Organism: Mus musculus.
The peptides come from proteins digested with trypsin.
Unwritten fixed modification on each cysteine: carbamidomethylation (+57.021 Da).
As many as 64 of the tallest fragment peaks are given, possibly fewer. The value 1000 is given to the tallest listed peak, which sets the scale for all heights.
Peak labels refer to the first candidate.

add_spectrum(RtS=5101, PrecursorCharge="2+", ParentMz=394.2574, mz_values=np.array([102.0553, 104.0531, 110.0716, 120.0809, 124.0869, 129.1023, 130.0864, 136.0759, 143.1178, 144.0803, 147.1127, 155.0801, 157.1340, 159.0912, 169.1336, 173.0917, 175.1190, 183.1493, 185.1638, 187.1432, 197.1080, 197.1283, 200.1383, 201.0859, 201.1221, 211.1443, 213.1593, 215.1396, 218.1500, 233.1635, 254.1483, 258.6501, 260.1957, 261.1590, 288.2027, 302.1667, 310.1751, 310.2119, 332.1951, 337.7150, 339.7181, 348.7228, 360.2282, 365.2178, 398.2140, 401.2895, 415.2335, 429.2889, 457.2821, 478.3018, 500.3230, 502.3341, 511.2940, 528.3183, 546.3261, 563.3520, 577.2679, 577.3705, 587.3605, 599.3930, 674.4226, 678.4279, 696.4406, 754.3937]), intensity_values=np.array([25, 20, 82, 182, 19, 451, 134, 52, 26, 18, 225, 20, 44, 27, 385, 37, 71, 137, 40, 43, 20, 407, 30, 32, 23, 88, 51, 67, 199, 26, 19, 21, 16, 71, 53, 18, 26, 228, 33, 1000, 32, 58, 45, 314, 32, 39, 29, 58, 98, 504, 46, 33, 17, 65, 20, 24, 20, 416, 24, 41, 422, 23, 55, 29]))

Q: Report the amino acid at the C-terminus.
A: K, that is, lysine.

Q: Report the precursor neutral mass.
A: The expression (m/z − 1.00728) × 2 evaluates to 786.500 Da.

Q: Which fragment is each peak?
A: 147.1127: y(1) +K, 218.1500: y(2) +A, 365.2178: y(3) +F, 478.3018: y(4) +I, 577.3705: y(5) +V, 674.4226: y(6) +P, 337.7150: y(6)^2+, 211.1443: b(2) +LP, 310.2119: b(3) +V, 129.1023: y(1)-18, 130.0864: y(1)-17, 200.1383: y(2)-18, 201.1221: y(2)-17, 183.1493: a(2), 169.1336: internal PV-28, 185.1638: internal VI-28, 197.1283: internal PV, 213.1593: internal VI, 233.1635: internal IF-28, 261.1590: internal IF, 332.1951: internal IFA, 360.2282: internal VIF, 457.2821: internal PVIF, 528.3183: internal PVIFA, 120.0809: Imm-F

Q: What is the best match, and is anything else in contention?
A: LPVIFAK [0.99]

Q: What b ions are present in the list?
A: b2 and b3.

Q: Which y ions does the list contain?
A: y1, y2, y3, y4, y5 and y6.

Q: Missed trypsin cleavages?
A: No missed cleavages.

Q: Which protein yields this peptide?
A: EH domain-containing protein 2 (Ehd2, Q8BH64), residues 335 to 341.